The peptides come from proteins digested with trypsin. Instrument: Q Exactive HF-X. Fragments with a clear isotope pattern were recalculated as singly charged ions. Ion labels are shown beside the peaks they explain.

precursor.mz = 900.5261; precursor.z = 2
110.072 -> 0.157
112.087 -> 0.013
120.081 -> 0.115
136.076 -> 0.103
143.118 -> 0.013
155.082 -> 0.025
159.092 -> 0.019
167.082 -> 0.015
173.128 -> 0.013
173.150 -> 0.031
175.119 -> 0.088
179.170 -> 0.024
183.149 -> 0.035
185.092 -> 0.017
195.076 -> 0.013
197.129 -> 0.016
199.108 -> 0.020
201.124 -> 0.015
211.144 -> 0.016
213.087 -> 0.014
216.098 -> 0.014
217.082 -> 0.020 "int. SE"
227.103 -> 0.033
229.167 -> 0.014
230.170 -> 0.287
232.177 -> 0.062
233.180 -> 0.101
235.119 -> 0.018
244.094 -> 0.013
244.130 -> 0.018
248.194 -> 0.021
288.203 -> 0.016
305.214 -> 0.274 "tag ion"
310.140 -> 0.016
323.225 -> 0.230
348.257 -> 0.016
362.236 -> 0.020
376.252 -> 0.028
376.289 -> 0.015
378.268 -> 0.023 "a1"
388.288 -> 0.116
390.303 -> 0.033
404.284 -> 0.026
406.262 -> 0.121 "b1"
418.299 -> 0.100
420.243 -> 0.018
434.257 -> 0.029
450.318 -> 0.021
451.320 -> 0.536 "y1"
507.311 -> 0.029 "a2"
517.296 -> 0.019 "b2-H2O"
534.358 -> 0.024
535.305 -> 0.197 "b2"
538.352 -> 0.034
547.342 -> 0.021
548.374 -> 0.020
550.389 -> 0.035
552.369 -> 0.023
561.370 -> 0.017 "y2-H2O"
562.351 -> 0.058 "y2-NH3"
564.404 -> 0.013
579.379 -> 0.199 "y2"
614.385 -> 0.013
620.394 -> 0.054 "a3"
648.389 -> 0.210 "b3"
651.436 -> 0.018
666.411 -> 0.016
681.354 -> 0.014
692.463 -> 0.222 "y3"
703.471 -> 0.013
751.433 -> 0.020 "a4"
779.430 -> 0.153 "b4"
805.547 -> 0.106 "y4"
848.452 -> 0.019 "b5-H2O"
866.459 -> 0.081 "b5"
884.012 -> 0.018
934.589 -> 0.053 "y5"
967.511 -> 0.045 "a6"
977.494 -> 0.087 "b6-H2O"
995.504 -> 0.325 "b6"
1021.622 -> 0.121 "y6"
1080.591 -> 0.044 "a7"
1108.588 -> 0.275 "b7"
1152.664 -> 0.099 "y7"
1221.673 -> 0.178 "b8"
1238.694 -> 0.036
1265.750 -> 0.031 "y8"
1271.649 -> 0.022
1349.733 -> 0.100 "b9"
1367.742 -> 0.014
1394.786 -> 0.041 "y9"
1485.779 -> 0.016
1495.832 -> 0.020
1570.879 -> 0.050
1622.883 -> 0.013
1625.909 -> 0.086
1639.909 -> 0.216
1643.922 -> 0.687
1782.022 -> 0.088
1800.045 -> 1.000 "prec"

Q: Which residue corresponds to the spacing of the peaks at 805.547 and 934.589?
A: Subtraction gives 129.042, which matches the residue mass of glutamate (E) (129.043).

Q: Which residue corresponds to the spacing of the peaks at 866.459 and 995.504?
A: The observed gap, 129.045, agrees with the residue mass of glutamate (E), 129.043.

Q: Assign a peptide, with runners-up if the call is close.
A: [+304.2071]-TEIMSEILQK[+304.2071] (99%)

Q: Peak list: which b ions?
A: b1, b2, b3, b4, b5, b6, b7, b8 and b9.

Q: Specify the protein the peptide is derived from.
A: RING finger protein 207 (RNF207, A0A9F3QV01), residues 474 to 483.